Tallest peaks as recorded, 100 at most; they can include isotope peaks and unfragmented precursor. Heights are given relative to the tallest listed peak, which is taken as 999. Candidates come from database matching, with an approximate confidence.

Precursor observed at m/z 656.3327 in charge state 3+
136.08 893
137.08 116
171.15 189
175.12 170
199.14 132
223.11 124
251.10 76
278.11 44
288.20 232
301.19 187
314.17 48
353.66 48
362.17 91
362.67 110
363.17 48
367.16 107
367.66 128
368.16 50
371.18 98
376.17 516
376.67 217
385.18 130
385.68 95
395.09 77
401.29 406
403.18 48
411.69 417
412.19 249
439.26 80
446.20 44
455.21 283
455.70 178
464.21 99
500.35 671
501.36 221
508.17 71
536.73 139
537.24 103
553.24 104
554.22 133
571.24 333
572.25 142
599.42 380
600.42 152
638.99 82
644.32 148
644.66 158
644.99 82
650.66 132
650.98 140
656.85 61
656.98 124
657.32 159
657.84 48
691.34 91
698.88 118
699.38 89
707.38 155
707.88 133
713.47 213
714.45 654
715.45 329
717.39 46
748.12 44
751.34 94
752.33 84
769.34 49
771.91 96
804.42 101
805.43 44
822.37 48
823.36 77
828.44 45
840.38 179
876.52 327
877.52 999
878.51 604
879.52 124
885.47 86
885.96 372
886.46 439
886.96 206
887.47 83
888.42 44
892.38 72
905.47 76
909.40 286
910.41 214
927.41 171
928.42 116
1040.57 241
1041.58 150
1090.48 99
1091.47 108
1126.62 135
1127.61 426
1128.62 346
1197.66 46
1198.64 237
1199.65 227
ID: QAEQNPTASYYN[Deamidated]VVLLR, high, 99%
Calculated monoisotopic mass: 1965.9796 Da
Backbone bonds with an ion: 11 of 16
Protein match: F-BAR domain only protein 1 (FCHO1, O14526)
Residues: 724-740
Marked peaks:
y7 877.52
immonium Y 136.08
y4 500.35
y6 714.45
y7 M+1 878.51
y9 1127.61
y3 401.29
y5 599.42
y9 M+1 1128.62
b5 571.24
y6 M+1 715.45
b9-H2O 909.40
y8 1040.57
y10 1198.64
y2 288.20
y10 M+1 1199.65
y4 M+1 501.36
b9-H2O M+1 910.41
internal-VV-CO 171.15
b8 840.38
b9 927.41
y1 175.12
y5 M+1 600.42
y8 M+1 1041.58
b5 M+1 572.25
b5-NH3 554.22
internal-VV 199.14
precursor-NH3+++ 650.66
internal-SY-CO 223.11
y7 M+2 879.52
y12++ 698.88
immonium Y M+1 137.08
b9 M+1 928.42
b10 M+1 1091.47
b5-H2O 553.24
b10 1090.48
b7-H2O 751.34
y12++ M+1 699.38
b7-H2O M+1 752.33
y7++ 439.26
b8-NH3 823.36
internal-SY 251.10
b7 769.34
internal-N[Deamidated]VV 314.17
b8-H2O 822.37

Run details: The sample material stems from Homo sapiens. Protease for the digest: trypsin. Fragmentation technique: HCD.